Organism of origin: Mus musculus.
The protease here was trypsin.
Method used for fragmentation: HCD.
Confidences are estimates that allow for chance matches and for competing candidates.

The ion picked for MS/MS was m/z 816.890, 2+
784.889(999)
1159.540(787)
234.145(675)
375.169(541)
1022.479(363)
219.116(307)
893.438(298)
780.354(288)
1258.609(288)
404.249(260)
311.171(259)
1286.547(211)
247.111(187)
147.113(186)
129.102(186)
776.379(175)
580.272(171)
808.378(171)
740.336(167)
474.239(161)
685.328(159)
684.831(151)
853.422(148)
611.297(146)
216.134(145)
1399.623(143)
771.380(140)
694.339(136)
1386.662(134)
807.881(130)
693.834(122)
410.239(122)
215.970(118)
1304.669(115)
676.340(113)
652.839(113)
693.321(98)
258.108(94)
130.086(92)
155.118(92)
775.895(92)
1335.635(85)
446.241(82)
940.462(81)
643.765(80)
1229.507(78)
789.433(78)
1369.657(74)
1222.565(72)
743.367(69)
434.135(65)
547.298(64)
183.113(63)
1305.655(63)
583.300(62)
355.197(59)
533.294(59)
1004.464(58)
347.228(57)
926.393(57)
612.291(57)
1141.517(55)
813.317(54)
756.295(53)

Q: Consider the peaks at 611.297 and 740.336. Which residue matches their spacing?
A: Observed 129.039, residue mass 129.043, matched to glutamate (E).

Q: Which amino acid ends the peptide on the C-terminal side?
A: Lysine, i.e. K.

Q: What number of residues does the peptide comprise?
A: The peptide has 14 residues.

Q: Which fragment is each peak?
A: 784.889 p-CH4SO 2+; 1159.540 y10; 234.145 y2; 375.169 b3; 1022.479 y9; 219.116 a2; 893.438 y8; 780.354 y7; 1258.609 y11; 404.249 y4; 311.171 b3-CH4SO; 1286.547 b11; 247.111 b2; 147.113 y1; 129.102 y1-H2O; 580.272 y10 2+; 808.378 p-NH3 2+; 740.336 b6; 474.239 b4; 685.328 y12-NH3 2+; 684.831 y12-H2O 2+; 853.422 b7; 611.297 b5; 216.134 y2-H2O; 1399.623 b12; 694.339 y12 2+ M+1; 1386.662 y12; 807.881 p-H2O 2+; 693.834 y12 2+; 410.239 b4-CH4SO; 676.340 b6-CH4SO; 693.321 y6; 130.086 y1-NH3; 1335.635 b12-CH4SO; 446.241 a4; 940.462 b8; 743.367 y13 2+; 434.135 internal-SC(+57.02)EG; 547.298 b5-CH4SO; 183.113 b2-CH4SO; 583.300 a5; 533.294 y5; 1004.464 y9-H2O; 347.228 y3; 1141.517 y10-H2O

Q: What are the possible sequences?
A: M(+15.99)VQVHELSC(+57.02)EGISK
Probability correct: 0.99